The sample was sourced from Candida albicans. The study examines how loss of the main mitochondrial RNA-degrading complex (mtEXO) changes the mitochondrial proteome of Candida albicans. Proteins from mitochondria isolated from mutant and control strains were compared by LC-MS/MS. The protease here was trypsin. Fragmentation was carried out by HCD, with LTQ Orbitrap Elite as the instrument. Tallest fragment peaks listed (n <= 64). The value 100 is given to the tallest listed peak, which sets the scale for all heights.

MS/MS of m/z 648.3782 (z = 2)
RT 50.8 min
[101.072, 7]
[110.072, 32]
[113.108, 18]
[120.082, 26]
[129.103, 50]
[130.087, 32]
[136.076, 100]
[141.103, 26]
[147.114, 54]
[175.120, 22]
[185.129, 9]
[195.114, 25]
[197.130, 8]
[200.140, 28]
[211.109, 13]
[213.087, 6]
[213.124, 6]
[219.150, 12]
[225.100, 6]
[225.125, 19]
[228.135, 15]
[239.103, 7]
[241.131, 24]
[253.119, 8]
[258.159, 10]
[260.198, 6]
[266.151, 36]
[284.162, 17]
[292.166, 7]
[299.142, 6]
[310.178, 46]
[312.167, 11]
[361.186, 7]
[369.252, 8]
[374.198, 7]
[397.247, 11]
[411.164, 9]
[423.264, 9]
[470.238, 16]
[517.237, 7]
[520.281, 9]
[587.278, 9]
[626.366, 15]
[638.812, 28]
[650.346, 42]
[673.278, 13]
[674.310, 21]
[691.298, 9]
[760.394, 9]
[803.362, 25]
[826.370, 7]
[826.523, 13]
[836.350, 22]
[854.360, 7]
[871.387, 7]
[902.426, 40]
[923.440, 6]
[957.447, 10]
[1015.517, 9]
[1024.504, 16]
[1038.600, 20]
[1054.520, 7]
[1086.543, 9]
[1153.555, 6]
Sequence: TRPDIVIATPGR
Certainty: highly likely
PTMs: none
Formula: C56H98N18O17
Monoisotopic mass: 1294.7357 Da
Intensity explained: 10%
Bond coverage: 3 of 11
Order not fixed by the main ion series: T1-R2, P3-D4, I5-G11
Assigned peaks:
[101.072, 7] "?"
[110.072, 32] "?"
[113.108, 18] "?"
[120.082, 26] "?"
[129.103, 50] "?"
[130.087, 32] "?"
[136.076, 100] "?"
[141.103, 26] "?"
[147.114, 54] "?"
[175.120, 22] "y1"
[185.129, 9] "?"
[195.114, 25] "?"
[197.130, 8] "?"
[200.140, 28] "?"
[211.109, 13] "?"
[213.087, 6] "?"
[213.124, 6] "?"
[219.150, 12] "?"
[225.100, 6] "?"
[225.125, 19] "?"
[228.135, 15] "?"
[239.103, 7] "?"
[241.131, 24] "b2-NH3"
[253.119, 8] "?"
[258.159, 10] "b2"
[260.198, 6] "?"
[266.151, 36] "?"
[284.162, 17] "?"
[292.166, 7] "?"
[299.142, 6] "?"
[310.178, 46] "?"
[312.167, 11] "y3-NH3"
[361.186, 7] "?"
[369.252, 8] "?"
[374.198, 7] "?"
[397.247, 11] "?"
[411.164, 9] "?"
[423.264, 9] "?"
[470.238, 16] "b4"
[517.237, 7] "?"
[520.281, 9] "?"
[587.278, 9] "?"
[626.366, 15] "?"
[638.812, 28] "?"
[650.346, 42] "?"
[673.278, 13] "?"
[674.310, 21] "?"
[691.298, 9] "?"
[760.394, 9] "?"
[803.362, 25] "?"
[826.370, 7] "?"
[826.523, 13] "y8"
[836.350, 22] "?"
[854.360, 7] "?"
[871.387, 7] "?"
[902.426, 40] "?"
[923.440, 6] "?"
[957.447, 10] "?"
[1015.517, 9] "?"
[1024.504, 16] "?"
[1038.600, 20] "y10"
[1054.520, 7] "?"
[1086.543, 9] "?"
[1153.555, 6] "?"